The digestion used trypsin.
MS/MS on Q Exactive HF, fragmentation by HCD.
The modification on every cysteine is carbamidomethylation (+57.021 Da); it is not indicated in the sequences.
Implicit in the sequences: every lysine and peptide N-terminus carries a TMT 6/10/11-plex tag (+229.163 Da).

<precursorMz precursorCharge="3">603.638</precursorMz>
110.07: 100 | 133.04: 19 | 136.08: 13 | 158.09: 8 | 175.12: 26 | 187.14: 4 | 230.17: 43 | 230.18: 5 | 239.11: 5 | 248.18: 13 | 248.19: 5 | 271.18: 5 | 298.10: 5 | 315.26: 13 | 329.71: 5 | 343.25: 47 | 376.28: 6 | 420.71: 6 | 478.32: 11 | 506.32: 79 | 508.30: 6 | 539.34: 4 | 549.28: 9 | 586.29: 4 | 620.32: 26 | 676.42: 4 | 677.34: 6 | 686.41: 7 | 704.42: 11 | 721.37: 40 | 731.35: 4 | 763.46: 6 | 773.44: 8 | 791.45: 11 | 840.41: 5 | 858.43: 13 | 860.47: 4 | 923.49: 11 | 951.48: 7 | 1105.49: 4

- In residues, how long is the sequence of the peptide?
  Residues: 13.

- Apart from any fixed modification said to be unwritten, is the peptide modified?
  No reportable modification.

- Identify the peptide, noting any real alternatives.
  * LYPTSCHTACTLR (very strong, 99%)

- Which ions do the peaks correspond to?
  110.07 -> imm(H) | 133.04 -> imm(C(cam)) | 136.08 -> imm(Y) | 158.09 -> y1-NH3 | 175.12 -> y1 | 230.17 -> whole tag | 239.11 -> int(HT) | 271.18 -> y2-NH3 | 298.10 -> int(CH) | 315.26 -> a1 | 343.25 -> b1 | 420.71 -> y7-H2O(2+) | 478.32 -> a2 | 506.32 -> b2 | 549.28 -> y4 | 586.29 -> b8-H2O(2+) | 620.32 -> y5 | 676.42 -> a4 | 686.41 -> b4-H2O | 704.42 -> b4 | 721.37 -> y6 | 763.46 -> a5 | 773.44 -> b5-H2O | 791.45 -> b5 | 840.41 -> y7-H2O | 858.43 -> y7 | 923.49 -> a6 | 951.48 -> b6 | 1105.49 -> y9